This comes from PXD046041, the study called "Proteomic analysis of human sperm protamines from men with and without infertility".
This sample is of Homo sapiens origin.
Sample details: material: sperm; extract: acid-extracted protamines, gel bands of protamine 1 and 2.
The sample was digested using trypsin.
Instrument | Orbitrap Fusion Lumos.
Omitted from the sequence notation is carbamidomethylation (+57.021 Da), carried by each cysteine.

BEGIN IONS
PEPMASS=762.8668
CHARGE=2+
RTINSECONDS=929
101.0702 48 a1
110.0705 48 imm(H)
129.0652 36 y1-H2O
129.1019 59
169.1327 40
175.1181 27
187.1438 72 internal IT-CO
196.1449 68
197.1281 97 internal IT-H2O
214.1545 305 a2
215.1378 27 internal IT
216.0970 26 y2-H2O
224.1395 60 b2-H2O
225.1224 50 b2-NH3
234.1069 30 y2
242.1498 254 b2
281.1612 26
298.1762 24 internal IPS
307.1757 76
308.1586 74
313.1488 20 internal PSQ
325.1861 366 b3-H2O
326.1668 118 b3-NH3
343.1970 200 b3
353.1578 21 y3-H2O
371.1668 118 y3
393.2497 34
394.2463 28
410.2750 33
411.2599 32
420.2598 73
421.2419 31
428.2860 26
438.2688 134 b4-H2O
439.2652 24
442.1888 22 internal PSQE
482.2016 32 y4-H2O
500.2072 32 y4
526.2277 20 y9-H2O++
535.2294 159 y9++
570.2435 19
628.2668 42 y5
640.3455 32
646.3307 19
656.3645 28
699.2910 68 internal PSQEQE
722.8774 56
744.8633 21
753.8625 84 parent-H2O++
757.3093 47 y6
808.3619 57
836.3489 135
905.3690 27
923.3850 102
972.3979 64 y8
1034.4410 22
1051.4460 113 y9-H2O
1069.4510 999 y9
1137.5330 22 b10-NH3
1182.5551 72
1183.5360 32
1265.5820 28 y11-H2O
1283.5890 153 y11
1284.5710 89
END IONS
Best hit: QITIPSQEQEHSQ
Estimated confidence: 0.99
Next best: -
Elemental formula: C63H101N19O25
Monoisotopic mass: 1523.7216 Da
Mass error: -1.7 ppm
Explained intensity: 74%
Source protein: Semenogelin-1 (SEMG1, P04279)
Location: 329-341
Residues the ladder does not order: Q1-I2, S6-Q7, S12-Q13